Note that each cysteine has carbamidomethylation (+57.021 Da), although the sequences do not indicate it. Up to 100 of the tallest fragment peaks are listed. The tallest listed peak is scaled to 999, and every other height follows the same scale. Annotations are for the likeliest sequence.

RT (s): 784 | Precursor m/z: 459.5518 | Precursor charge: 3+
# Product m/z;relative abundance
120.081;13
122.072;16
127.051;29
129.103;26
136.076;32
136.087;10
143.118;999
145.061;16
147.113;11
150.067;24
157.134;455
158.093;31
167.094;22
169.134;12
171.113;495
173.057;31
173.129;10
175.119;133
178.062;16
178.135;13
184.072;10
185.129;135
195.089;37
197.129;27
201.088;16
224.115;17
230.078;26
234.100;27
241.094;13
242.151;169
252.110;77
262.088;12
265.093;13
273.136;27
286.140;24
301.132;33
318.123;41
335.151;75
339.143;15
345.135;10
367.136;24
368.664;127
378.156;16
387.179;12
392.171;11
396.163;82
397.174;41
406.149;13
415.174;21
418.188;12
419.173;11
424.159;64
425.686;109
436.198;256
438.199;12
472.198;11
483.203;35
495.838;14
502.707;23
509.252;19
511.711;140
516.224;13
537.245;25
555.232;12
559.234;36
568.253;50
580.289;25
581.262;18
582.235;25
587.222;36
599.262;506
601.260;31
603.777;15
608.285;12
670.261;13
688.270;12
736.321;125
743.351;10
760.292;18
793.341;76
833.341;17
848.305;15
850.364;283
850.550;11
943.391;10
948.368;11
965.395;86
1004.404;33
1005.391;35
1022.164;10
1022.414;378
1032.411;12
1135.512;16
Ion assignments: y1 +R 175.119; y2 +C 335.151; y3 +T 436.198; y4 +Y 599.262; y5 +H 736.321; y5++ 368.664; y6 +G 793.341; y6++ 397.174; y7 +G 850.364; y7++ 425.686; y8 +D 965.395; y8++ 483.203; y9 +G 1022.414; y9++ 511.711; y10++ +L 568.253; y11++ +A 603.777; b2 +AV 171.113; b3 +A 242.151; y1-NH3 158.093; y2-NH3 318.123; y3-H2O 418.188; y3-NH3 419.173; y4-NH3 582.235; y7-NH3 833.341; y8-NH3 948.368; y9-H2O 1004.404; y9-NH3 1005.391; y9-H2O++ 502.707; a2 143.118; internal GD-CO 145.061; internal AL-CO 157.134; internal GH-CO 167.094; internal GD 173.057; internal AL 185.129; internal GH 195.089; internal GDG 230.078; internal GGH 252.110; internal TC 262.088; internal HY-CO 273.136; internal LGD 286.140; internal HY 301.132; internal DGGH 367.136; internal GGHY 415.174; imm. Y 136.076
Candidate: AVALGDGGHYTCR
Est. probability: 0.99
Mods: only the fixed ones; Monoisotopic mass: 1375.6303 Da; Precursor error: +2.4 ppm; Bond coverage: 11 of 12; Species: Homo sapiens; Observed mass: 1375.634 Da; Cleavage: one end was not made by the enzyme

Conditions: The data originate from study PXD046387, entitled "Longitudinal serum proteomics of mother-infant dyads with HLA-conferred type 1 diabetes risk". Material from Homo sapiens was analysed. Experimental condition: material: serum; clinical group: HLA-conferred type 1 diabetes risk; time: time of delivery. Protease: trypsin. Instrument and fragmentation method: Q Exactive HF, HCD.